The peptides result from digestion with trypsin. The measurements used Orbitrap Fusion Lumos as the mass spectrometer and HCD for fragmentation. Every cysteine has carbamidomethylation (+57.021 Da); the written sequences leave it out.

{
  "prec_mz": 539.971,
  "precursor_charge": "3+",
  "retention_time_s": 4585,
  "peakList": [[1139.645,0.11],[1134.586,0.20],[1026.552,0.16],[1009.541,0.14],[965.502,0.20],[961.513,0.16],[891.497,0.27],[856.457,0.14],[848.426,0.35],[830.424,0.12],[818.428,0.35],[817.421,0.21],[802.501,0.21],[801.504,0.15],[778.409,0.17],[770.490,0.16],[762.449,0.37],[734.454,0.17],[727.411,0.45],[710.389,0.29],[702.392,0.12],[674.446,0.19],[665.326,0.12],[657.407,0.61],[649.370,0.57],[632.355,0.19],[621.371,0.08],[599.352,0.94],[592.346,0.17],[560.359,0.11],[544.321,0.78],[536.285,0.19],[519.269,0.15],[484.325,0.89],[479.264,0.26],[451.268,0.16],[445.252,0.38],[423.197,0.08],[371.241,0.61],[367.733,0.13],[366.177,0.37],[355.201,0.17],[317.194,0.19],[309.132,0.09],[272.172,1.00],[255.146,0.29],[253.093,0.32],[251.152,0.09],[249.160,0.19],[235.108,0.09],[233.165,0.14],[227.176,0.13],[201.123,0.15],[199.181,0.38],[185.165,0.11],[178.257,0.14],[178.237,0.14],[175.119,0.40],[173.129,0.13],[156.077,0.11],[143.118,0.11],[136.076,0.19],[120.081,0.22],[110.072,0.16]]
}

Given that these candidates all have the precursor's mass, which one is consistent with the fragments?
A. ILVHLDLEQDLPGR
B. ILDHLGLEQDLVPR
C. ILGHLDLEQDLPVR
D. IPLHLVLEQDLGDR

B fits best. Count of matched b and y ions: 2 for A, 16 for B, 11 for C and 1 for D.

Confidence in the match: very high, 99%
Marked peaks: y2 = 272.17, y5 = 599.35, y4 = 484.33, y3 = 371.24, b6 = 649.37, y6 = 727.41, y1 = 175.12, a2 = 199.18, b7 = 762.45, internal LDH = 366.18, internal DH = 253.09, y2-NH3 = 255.15, y6-NH3 = 710.39, b8 = 891.50, b4 = 479.26, b10 = 1134.59, b5 = 592.35, y6-H2O²⁺ = 355.20, a7 = 734.45, y9 = 1026.55, a4 = 451.27, H immonium = 110.07, y7 = 856.46, y9-NH3 = 1009.54, b2 = 227.18, y10 = 1139.65, internal HL = 251.15, internal DHLG = 423.20, a6 = 621.37